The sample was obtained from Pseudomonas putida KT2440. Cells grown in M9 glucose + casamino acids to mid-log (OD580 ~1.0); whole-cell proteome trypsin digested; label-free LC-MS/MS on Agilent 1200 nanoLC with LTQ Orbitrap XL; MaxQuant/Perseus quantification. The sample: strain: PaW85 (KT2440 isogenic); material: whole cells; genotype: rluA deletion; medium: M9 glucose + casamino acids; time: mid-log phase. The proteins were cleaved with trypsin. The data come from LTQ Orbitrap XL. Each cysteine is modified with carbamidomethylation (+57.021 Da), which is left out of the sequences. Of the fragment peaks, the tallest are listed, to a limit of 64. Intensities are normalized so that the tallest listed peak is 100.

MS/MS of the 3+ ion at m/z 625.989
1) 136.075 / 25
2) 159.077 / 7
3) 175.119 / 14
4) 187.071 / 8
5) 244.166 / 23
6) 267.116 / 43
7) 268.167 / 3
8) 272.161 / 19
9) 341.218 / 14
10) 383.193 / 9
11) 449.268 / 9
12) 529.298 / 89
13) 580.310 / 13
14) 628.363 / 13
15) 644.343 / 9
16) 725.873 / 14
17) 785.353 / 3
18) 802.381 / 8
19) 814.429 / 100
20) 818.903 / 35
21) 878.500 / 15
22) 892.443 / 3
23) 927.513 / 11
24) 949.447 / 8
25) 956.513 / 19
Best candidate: VGESAMLNFIGEVPAVDK (highly likely, 90%)
Modifications: none | Monoisotopic mass: 1874.9448 Da | Bond coverage: 5 of 17 | From protein: N5-carboxyaminoimidazole ribonucleotide synthase (purK, Q88C48) | Organism: Pseudomonas putida | Measured neutral mass: 1874.945 Da
Peak labels: 159.08 = SA internal, 187.07 = GE internal, 268.17 = VPA internal, 383.19 = GEVP internal, 529.30 = y5, 628.36 = y6, 785.35 = b8-17, 802.38 = b8, 814.43 = y8, 927.51 = y9, 949.45 = b9